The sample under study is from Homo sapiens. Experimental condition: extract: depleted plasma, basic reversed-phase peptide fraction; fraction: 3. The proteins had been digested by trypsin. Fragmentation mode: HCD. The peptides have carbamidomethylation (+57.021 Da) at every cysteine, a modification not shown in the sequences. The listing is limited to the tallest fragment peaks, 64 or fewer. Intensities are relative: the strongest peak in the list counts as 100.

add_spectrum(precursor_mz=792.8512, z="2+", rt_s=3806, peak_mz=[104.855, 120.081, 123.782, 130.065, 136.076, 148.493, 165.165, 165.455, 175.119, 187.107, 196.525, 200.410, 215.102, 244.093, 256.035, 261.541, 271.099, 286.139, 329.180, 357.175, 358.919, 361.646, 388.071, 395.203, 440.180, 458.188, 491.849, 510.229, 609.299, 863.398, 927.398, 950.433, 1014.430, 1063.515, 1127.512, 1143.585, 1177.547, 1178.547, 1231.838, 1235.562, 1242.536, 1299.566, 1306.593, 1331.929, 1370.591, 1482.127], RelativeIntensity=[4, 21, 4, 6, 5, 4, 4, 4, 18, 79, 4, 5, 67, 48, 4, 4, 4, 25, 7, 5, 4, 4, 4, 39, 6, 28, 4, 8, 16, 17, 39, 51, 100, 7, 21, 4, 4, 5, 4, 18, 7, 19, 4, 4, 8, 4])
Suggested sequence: DVAGDISGNM[+15.9949]VDGYR - firm
Chemical formula: C64H101N19O26S
Theoretical neutral mass: 1583.6886 Da
Precursor error: -0.5 ppm
Protein's organism: Homo sapiens
Order not fixed by the main ion series: D1-V2, G8-M10, G13-Y14
Annotation:
136.076 immonium Y
175.119 y1
187.107 a2
215.102 b2
244.093 int(AGD)
286.139 b3
357.175 int(AGDI)
395.203 y3
440.180 b5-H2O
458.188 b5
510.229 y4
609.299 y5
863.398 y8-CH4SO
927.398 y8
950.433 y9-CH4SO
1014.430 y9
1063.515 y10-CH4SO
1127.512 y10
1178.547 y11-CH4SO
1235.562 y12-CH4SO
1242.536 y11
1299.566 y12
1306.593 y13-CH4SO
1370.591 y13